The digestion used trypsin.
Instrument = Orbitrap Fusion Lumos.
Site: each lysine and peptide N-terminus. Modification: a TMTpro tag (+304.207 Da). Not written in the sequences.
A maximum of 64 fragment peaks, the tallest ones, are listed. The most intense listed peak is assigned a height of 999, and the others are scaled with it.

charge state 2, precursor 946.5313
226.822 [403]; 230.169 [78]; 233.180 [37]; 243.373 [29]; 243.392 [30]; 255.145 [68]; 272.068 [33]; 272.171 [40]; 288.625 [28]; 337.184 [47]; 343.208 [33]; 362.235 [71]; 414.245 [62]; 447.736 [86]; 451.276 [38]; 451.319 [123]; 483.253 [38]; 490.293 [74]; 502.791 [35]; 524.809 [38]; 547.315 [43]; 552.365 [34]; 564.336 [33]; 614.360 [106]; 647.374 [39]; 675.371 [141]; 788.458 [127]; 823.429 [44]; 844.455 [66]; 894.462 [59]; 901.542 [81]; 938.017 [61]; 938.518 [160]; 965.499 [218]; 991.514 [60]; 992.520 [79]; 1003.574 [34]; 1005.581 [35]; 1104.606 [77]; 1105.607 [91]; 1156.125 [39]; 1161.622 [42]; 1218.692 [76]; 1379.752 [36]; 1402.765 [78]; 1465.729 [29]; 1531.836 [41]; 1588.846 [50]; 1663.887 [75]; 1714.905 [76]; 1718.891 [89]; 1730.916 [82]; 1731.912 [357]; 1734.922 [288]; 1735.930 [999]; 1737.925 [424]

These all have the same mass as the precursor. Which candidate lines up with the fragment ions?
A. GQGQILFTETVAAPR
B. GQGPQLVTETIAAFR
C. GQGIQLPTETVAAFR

Answer A: GQGQILFTETVAAPR. Matching b and y ions: 15 for A, 4 for B and 10 for C.

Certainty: 99%
Interpreted peaks: y2-NH3 at 255.145, y2 at 272.171, y3 at 343.208, b1 at 362.235, y4 at 414.245, b2 at 490.293, b3 at 547.315, y6 at 614.360, a4 at 647.374, b4 at 675.371, b5 at 788.458, y8 at 844.455, b6 at 901.542, precursor-NH3²⁺ at 938.017, y9 at 991.514, y10 at 1104.606, y10 isotope at 1105.607, b10 at 1379.752, y13 at 1402.765, b12-H2O at 1531.836